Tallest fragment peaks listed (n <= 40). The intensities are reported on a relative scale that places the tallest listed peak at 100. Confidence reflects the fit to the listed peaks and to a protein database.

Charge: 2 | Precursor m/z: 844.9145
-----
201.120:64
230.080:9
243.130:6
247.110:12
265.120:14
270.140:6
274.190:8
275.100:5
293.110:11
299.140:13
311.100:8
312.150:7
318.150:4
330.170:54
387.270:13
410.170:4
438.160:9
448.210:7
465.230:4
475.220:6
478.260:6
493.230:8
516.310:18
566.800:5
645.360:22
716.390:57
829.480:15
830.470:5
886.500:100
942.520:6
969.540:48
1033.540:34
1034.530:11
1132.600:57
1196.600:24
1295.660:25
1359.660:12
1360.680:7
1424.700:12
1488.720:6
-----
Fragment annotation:
* 274.190 = y2
* 387.270 = y3
* 516.310 = y4
* 645.360 = y5
* 716.390 = y6
* 829.480 = y7
* 886.500 = y8
* 1033.540 = y9
* 1196.600 = y10
* 1359.660 = y11
* 1488.720 = y12
* 201.120 = b2
* 330.170 = b3
* 493.230 = b4
* 969.540 = y9-CH4SO
* 1132.600 = y10-CH4SO
* 1295.660 = y11-CH4SO
* 1424.700 = y12-CH4SO
* 312.150 = b3-H2O
* 475.220 = b4-H2O
* 318.150 = M[Oxidation]GL internal
Call: SLEYYM[Oxidation]GLAEELVR (0.99)
Modifications: oxidation on M6 | Calculated mass: 1687.8127 Da | Error: +1.0 ppm | Explained intensity: 80% | Backbone bonds with an ion: 11 of 13 | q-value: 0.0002 | From protein: Pyruvate carboxylase, mitochondrial (Pc, P52873) | Organism: Rattus norvegicus | Measured neutral mass: 1687.814 Da | Peptide ends: one end was not made by the enzyme | Order taken from the database: S1-L2, V13-R14

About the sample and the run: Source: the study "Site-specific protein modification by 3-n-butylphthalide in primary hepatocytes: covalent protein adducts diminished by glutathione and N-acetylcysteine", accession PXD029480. The origin of the sample is Rattus norvegicus. Primary rat hepatocyte proteins digested and analysed by LC-MS/MS on a Q Exactive HF-X to identify 3-OH-NBP-modified Cys, Lys and Ser sites. Protease used: trypsin. Source instrument: Q Exactive HF-X.